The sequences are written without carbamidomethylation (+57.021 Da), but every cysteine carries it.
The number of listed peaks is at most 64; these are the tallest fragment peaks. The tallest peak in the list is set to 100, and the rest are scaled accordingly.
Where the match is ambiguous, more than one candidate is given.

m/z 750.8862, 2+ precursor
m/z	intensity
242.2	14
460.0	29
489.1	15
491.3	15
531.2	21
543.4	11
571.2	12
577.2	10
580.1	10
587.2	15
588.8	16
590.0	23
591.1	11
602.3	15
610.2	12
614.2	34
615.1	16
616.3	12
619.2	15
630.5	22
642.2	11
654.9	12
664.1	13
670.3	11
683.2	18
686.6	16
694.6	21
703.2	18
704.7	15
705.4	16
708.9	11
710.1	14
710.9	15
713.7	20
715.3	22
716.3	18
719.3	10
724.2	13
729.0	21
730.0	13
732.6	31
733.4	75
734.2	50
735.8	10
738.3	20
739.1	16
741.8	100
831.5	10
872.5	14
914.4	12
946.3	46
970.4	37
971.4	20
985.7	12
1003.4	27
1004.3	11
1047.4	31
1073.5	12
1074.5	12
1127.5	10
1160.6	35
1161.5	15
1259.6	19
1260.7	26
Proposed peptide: LQVLTDQDVDAQR (prob. 99%)
Chemical formula: C62H105N19O24
Share of listed intensity explained: 27%
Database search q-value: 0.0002
Source protein: Ubiquitin-like domain-containing protein (KP509_15G019100, A0A8T2T659)
Protein's organism: Ceratopteris richardii
Precursor neutral mass: 1499.758 Da
Peak assignments:
b(2): 242.2
y(4): 489.1
y(5)-17: 571.2
y(11)^2+: 630.5
b(6): 670.3
y(6): 703.2
parent-18^2+: 741.8
y(8): 946.3
y(9): 1047.4
b(10): 1127.5
y(10): 1160.6
y(10) isotope: 1161.5
y(11): 1259.6

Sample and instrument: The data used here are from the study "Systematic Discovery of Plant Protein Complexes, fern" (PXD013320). The specimen is from Ceratopteris richardii. Native protein complexes of fern (Ceratopteris richardii) frond extract were separated by size exclusion chromatography to profile co-fractionating proteins. Runs are consecutive fractions of a single separation, with no treatment comparison. Sample details: run type: fraction series; material: frond extract; extract: native extract, size exclusion chromatography. The digest was prepared with trypsin. Instrument for these spectra: Orbitrap Fusion. Fragments were measured at unit resolution, so match them within 0.5 m/z.